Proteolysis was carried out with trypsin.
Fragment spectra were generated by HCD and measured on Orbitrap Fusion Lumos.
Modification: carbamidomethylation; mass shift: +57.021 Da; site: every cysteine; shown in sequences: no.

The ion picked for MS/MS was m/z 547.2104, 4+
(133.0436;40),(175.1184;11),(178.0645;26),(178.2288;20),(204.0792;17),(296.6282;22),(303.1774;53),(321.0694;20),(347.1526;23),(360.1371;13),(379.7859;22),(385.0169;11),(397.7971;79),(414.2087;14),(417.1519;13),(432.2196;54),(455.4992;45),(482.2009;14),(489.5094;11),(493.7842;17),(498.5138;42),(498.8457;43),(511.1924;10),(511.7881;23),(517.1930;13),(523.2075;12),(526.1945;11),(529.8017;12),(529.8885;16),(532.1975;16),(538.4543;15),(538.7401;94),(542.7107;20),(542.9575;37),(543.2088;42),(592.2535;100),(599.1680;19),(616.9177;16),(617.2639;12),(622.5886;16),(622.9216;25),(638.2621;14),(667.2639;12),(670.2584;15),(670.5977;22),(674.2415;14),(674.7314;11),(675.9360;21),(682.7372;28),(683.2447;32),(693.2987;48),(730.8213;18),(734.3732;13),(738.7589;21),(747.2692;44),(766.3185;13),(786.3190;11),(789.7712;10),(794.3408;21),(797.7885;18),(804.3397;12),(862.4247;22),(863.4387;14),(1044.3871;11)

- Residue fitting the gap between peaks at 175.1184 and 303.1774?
  Observed difference: 128.0590. Matching residue: glutamine (Q). Residue mass: 128.0586.

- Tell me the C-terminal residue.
  R, arginine.

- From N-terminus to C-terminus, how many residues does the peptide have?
  It has 17 residues.

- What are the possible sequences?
  CCYDGAHRNDDETCEQR, probability 99%

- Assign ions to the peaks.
  a1: 133.0436
y1: 175.1184
y4++: 296.6282
y2: 303.1774
b2: 321.0694
y5++: 347.1526
y3-H2O: 414.2087
b10+++: 417.1519
y3: 432.2196
b11+++: 455.4992
b12+++: 498.5138
b12+++ iso1: 498.8457
y13+++: 529.8885
b13+++: 532.1975
prec-H2O++++: 542.7107
prec-NH3++++: 542.9575
prec-NH3++++ iso1: 543.2088
y4: 592.2535
b4: 599.1680
y15+++: 622.5886
y15+++ iso1: 622.9216
y16+++: 675.9360
b11++: 682.7372
b11++ iso1: 683.2447
y5: 693.2987
b12-NH3++: 738.7589
b12++: 747.2692
y13++: 794.3408
b13++: 797.7885
y6-H2O: 804.3397